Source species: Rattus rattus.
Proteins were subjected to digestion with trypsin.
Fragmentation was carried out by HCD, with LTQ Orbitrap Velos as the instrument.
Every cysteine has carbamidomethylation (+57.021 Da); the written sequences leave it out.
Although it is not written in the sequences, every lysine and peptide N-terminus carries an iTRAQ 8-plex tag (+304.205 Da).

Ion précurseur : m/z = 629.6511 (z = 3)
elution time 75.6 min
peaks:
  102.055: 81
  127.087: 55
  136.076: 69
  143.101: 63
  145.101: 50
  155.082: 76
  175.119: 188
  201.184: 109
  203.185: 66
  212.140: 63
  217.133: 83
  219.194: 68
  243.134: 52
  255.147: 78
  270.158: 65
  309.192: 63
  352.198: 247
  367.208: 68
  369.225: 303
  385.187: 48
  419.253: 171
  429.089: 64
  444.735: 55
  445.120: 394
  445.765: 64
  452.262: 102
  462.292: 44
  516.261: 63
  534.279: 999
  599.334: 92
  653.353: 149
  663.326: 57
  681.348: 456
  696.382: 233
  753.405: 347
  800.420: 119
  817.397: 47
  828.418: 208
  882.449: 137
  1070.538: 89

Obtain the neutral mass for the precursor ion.
1885.931 Da; that is (m/z − 1.00728) times 3.

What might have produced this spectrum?
NDFFLEGPFM[Oxidation]PPR (confident)

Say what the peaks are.
b2 (534.28), b3 (681.35), y7-CH4SO (753.41), y3 (369.23), y3-NH3 (352.20), y6-CH4SO (696.38), b4 (828.42), y1 (175.12), b1 (419.25), a3 (653.35), y8-CH4SO (882.45), a4 (800.42), y4-CH4SO (452.26), y5-CH4SO (599.33), b6 (1070.54), immonium E (102.06), y2-NH3 (255.15), internal GP (155.08), y4 (516.26), y5 (663.33), internal GP-CO (127.09), internal LE (243.13), y7 (817.40)